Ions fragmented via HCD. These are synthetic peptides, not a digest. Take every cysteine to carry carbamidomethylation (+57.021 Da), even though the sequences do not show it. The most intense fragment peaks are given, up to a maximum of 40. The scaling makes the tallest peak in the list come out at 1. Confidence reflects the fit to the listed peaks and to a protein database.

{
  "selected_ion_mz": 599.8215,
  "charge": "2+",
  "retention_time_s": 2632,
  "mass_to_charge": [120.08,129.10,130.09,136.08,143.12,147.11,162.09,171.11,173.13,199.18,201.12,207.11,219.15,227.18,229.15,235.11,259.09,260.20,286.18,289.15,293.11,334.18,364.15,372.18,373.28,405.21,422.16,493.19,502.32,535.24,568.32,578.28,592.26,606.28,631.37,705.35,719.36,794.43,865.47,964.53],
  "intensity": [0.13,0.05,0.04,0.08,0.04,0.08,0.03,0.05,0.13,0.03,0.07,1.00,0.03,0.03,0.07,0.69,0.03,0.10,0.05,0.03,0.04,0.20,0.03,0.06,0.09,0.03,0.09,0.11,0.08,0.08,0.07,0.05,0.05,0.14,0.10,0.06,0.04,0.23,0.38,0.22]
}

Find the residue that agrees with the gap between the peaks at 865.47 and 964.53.
Here the gap is 99.06, a match for valine (V) with its residue mass of 99.07.

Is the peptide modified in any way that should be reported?
None to report.

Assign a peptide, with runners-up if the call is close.
SFVAYEELIK
Est. probability: 99%
Other possibilities: none close

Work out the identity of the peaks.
{"120.08": "Imm-F", "129.10": "y1-H2O", "130.09": "y1-NH3", "136.08": "Imm-Y", "143.12": "int(VA-CO)", "147.11": "y1", "171.11": "int(VA)", "199.18": "int(LI-CO)", "207.11": "a2", "227.18": "int(LI)", "235.11": "b2", "259.09": "int(EE)", "260.20": "y2", "293.11": "int(YE)", "334.18": "b3", "364.15": "int(AYE)", "372.18": "int(EEL)", "373.28": "y3", "405.21": "b4", "422.16": "int(YEE)", "493.19": "int(AYEE)", "502.32": "y4", "535.24": "int(YEEL)", "631.37": "y5", "794.43": "y6", "865.47": "y7", "964.53": "y8"}

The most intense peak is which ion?
The signal at m/z 207.11 is annotated a2: the first 2 residues (SF), charge 1+, minus CO.